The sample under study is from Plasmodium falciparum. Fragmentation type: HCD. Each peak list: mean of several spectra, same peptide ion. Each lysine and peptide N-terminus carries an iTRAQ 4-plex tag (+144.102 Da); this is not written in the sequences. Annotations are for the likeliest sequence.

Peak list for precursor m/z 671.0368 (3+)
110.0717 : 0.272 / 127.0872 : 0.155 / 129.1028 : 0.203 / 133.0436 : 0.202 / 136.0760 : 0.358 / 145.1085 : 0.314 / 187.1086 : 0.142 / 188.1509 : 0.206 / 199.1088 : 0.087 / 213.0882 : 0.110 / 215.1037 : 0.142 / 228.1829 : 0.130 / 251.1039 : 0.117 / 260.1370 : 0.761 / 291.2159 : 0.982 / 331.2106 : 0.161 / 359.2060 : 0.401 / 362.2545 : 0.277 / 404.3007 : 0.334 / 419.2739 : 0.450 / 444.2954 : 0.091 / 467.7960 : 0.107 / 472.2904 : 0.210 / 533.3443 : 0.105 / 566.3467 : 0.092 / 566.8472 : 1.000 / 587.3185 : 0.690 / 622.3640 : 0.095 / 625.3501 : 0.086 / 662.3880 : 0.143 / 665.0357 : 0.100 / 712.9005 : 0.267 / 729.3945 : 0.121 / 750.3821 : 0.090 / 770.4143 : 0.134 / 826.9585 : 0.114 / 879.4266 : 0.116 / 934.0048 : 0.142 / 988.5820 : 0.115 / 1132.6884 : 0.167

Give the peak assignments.
y7++ = 566.8472, y1 = 291.2159, b1 = 260.1370, b4 = 587.3185, b2 = 359.2060, imm Y = 136.0760, y2 = 404.3007, tag ion = 145.1085, y9++ = 712.9005, b3 = 472.2904, y7 = 1132.6884, a2 = 331.2106, y4 = 662.3880, y10++ = 770.4143, internal PTKEE = 729.3945, b6 = 879.4266, y11++ = 826.9585, y5++ = 467.7960, y3 = 533.3443, parent-H2O+++ = 665.0357, y8-H2O++ = 622.3640, a3 = 444.2954, b5 = 750.3821, internal PT = 199.1088

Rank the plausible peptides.
DVLDYEPTKEEIK, probability 0.99